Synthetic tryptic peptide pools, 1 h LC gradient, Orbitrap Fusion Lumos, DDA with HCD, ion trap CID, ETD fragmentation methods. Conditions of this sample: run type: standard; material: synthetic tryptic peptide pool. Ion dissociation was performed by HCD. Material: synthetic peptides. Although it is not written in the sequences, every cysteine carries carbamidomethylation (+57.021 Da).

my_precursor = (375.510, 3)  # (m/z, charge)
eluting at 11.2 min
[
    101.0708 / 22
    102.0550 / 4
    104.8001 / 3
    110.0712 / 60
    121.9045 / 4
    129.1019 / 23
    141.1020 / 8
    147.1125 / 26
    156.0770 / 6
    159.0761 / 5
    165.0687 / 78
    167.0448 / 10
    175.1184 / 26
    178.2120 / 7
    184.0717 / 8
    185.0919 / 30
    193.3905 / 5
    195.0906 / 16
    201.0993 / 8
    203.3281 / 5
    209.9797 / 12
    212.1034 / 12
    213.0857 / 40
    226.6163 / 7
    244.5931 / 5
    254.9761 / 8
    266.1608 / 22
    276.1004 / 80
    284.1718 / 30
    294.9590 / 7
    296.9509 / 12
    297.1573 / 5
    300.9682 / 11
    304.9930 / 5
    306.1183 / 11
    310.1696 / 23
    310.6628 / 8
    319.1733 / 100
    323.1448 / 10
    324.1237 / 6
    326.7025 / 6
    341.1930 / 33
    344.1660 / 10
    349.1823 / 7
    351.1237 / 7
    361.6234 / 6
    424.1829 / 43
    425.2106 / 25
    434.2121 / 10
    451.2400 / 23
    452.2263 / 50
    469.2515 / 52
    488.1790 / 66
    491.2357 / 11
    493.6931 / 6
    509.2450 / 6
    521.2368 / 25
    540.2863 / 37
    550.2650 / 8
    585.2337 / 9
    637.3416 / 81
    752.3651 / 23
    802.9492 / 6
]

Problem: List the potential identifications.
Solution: M[+15.9949]QPDPAQGHK (99%)

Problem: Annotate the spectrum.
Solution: 147.1125 y1 +K, 284.1718 y2 +H, 341.1930 y3 +G, 469.2515 y4 +Q, 540.2863 y5 +A, 637.3416 y6 +P, 319.1733 y6²⁺, 752.3651 y7 +D, 425.2106 y8²⁺ +P, 276.1004 b2 +M[+15.9949]Q, 488.1790 b4 +PD, 585.2337 b5 +P, 129.1019 y1-H2O, 266.1608 y2-H2O, 451.2400 y4-H2O, 452.2263 y4-NH3, 226.6163 y4-NH3²⁺, 310.6628 y6-NH3²⁺, 212.1034 b2-CH4SO, 424.1829 b4-CH4SO, 521.2368 b5-CH4SO, 185.0919 internal PD-CO, 195.0906 internal GH, 213.0857 internal PD, 297.1573 internal PAQ, 323.1448 internal QGH, 491.2357 internal PAQGH, 101.0708 immonium Q, 110.0712 immonium H

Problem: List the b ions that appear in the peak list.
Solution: b2, b4 and b5.

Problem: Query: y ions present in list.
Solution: y1, y2, y3, y4, y5, y6, y7 and y8.

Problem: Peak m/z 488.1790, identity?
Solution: m/z 488.1790 is identified as b4, representing the first 4 residues (MQPD), charge 1+.

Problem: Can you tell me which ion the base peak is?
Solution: m/z 319.1733 is assigned as y6²⁺, that is, the last 6 residues (PAQGHK), charge 2+.